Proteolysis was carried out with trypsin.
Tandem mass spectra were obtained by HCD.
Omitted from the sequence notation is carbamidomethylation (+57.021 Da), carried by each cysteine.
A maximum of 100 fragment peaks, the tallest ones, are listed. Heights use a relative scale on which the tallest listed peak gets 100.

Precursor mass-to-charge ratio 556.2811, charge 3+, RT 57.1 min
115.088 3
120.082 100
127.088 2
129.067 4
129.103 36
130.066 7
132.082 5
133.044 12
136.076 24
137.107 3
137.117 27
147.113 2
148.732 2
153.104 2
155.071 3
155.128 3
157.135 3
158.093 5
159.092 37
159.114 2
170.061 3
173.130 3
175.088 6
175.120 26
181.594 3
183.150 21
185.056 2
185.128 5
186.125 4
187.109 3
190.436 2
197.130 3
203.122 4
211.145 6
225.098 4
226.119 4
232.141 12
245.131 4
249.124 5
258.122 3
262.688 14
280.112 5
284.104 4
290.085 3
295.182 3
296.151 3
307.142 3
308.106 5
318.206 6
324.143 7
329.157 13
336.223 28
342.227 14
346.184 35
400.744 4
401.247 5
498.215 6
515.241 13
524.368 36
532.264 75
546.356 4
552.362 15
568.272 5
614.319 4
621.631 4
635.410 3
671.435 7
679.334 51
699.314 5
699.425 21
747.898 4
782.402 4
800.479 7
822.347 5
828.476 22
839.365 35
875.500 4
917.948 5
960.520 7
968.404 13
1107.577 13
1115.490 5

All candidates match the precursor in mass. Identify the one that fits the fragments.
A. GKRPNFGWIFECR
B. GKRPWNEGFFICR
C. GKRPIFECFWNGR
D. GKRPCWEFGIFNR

C

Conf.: very high, 99%
Peak assignments: 175.12 -> y1; 232.14 -> y2; 346.18 -> y3; 532.26 -> y4; 679.33 -> y5; 839.37 -> y6; 968.40 -> y7; 1115.49 -> y8; 186.13 -> b2; 342.23 -> b3; 552.36 -> b5; 699.43 -> b6; 828.48 -> b7; 158.09 -> y1-NH3; 329.16 -> y3-NH3; 515.24 -> y4-NH3; 258.12 -> y4-NH3(2+); 822.35 -> y6-NH3; 524.37 -> a5; 671.44 -> a6; 800.48 -> a7; 183.15 -> internal PI-CO; 211.15 -> internal PI; 280.11 -> internal CF-CO; 308.11 -> internal CF; 120.08 -> imm(F); 133.04 -> imm(C(cam)); 159.09 -> imm(W)